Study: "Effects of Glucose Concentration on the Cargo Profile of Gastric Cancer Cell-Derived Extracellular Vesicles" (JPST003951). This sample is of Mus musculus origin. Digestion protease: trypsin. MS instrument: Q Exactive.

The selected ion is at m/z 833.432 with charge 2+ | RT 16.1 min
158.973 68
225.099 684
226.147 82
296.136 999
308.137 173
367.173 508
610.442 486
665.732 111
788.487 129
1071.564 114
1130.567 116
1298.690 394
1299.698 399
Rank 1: THQKMHTLEHIYK (prob. 60%); else other (prob. 40%)
Fragment ions: 367.173 = b3, 1299.698 = y10